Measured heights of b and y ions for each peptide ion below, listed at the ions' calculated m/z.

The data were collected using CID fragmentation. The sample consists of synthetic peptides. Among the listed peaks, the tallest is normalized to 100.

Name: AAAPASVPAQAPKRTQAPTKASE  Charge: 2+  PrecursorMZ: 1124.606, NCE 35
311.171  1 <b4>
382.208  8 <b5>
434.225  4 <y4>
469.241  3 <b6>
535.272  1 <y5>
568.309  6 <b7>
632.325  20 <y6>
657.362  1 <y12++>
665.362  1 <b8>
692.881  1 <y13++>
703.362  8 <y7>
709.399  1 <b15++>
736.399  1 <b9>
756.910  1 <y14++>
773.428  1 <b16++>
792.429  1 <y15++>
808.947  2 <b17++>
840.955  80 <y16++>
857.473  1 <b18++>
864.457  2 <b10>
890.489  10 <y17++>
907.997  2 <b19++>
932.468  4 <y9>
934.005  9 <y18++>
935.495  6 <b11>
972.045  29 <b20++>
1007.563  23 <b21++>
1018.050  98 <y20++>
1032.547  2 <b12>
1051.079  11 <b22++>
1053.569  29 <y21++>
1088.569  11 <y10>
1160.642  1 <b13>
1216.664  2 <y11>
1313.717  45 <y12>
1316.743  6 <b14>
1384.754  21 <y13>
1417.791  3 <b15>
1512.813  4 <y14>
1545.850  12 <b16>
1583.850  4 <y15>
1616.887  25 <b17>
1680.903  100 <y16>
1713.939  1 <b18>
1779.971  3 <y17>
1814.987  1 <b19>
1867.003  3 <y18>
1938.040  1 <y19>

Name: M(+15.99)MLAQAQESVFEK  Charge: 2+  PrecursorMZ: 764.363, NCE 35
276.155  15 <y2>
279.083  36 <b2>
392.167  48 <b3>
423.224  66 <y3>
463.204  47 <b4>
522.292  16 <y4>
533.264  1 <y9++>
568.783  3 <y10++>
591.263  36 <b5>
609.324  46 <y5>
625.325  7 <y11++>
662.300  25 <b6>
738.367  35 <y6>
790.359  21 <b7>
866.425  63 <y7>
919.401  22 <b8>
937.463  99 <y8>
1006.433  8 <b9>
1065.521  97 <y9>
1105.502  26 <b10>
1136.558  75 <y10>
1249.642  100 <y11>
1252.570  14 <b11>
1380.683  3 <y12>
1381.613  20 <b12>

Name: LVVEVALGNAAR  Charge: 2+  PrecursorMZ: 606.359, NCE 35
175.119  3 <y1>
213.160  5 <b2>
246.156  5 <y2>
301.174  1 <y6++>
312.228  3 <b3>
317.193  5 <y3>
386.227  1 <y8++>
431.236  25 <y4>
441.271  12 <b4>
488.258  100 <y5>
500.283  12 <y10++>
540.339  18 <b5>
549.817  1 <y11++>
601.342  18 <y6>
611.376  6 <b6>
672.379  40 <y7>
724.460  66 <b7>
771.447  14 <y8>
781.482  23 <b8>
895.525  4 <b9>
900.490  11 <y9>
966.562  8 <b10>
999.558  13 <y10>
1037.599  16 <b11>
1098.627  1 <y11>